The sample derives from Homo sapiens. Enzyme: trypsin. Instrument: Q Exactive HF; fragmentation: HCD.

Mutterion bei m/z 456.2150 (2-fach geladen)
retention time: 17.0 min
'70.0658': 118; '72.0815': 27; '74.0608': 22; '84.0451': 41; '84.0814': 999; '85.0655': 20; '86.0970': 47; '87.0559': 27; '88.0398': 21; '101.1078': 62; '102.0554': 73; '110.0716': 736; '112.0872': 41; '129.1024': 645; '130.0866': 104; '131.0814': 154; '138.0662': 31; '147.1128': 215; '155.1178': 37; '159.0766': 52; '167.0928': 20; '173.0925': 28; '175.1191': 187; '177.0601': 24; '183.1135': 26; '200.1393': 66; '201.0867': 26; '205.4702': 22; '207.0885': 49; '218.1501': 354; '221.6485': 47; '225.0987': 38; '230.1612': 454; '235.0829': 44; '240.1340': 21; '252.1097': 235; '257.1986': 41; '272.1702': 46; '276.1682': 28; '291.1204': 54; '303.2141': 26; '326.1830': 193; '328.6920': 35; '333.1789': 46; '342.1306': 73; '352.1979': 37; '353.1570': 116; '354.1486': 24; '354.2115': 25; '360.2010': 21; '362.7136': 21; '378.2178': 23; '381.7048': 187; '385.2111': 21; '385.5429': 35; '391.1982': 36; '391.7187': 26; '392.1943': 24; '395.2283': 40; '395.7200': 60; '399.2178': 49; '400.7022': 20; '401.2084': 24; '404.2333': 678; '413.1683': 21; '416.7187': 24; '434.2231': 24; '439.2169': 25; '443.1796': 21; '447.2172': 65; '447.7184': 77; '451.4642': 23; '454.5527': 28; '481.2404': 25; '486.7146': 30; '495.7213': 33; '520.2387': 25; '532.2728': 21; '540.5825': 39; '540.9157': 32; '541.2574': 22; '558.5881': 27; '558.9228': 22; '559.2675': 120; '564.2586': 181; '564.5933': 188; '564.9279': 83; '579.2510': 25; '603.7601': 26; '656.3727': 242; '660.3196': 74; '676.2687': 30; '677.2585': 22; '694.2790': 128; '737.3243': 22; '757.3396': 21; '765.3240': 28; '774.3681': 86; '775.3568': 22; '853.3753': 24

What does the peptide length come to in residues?
Peptide length = 8 residues.

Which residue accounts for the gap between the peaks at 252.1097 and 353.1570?
Subtraction gives 101.0473, which matches the residue mass of threonine (T) (101.0477).

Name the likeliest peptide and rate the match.
HNTPEDAK
Reliability: 0.99

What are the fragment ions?
70.0658 is Imm-P, 74.0608 is Imm-T, 84.0451 is Imm-E-H2O, 84.0814 is Imm-K-NH3, 87.0559 is Imm-N, 88.0398 is Imm-D, 101.1078 is Imm-K, 102.0554 is Imm-E, 110.0716 is Imm-H, 129.1024 is y1-H2O, 130.0866 is y1-NH3, 147.1128 is y1, 200.1393 is y2-H2O, 218.1501 is y2, 235.0829 is b2-NH3, 252.1097 is b2, 333.1789 is y3, 342.1306 is internal-PED, 353.1570 is b3, 413.1683 is internal-PEDA, 443.1796 is internal-TPED, 541.2574 is y5-H2O, 559.2675 is y5, 579.2510 is b5, 660.3196 is y6, 676.2687 is b6-H2O, 677.2585 is b6-NH3, 694.2790 is b6, 737.3243 is a7, 757.3396 is y7-NH3, 765.3240 is b7, 774.3681 is y7

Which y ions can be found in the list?
y1, y2, y3, y5, y6 and y7.

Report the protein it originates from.
Dolichyl-diphosphooligosaccharide--protein glycosyltransferase subunit STT3A (STT3A, P46977), residues 514 to 521.

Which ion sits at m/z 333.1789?
The peak at m/z 333.1789 belongs to y3, i.e. the last 3 residues (DAK), charge 1+.

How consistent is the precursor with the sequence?
The theoretical value, m/z 456.2145, yields a relative error of +1.1 ppm.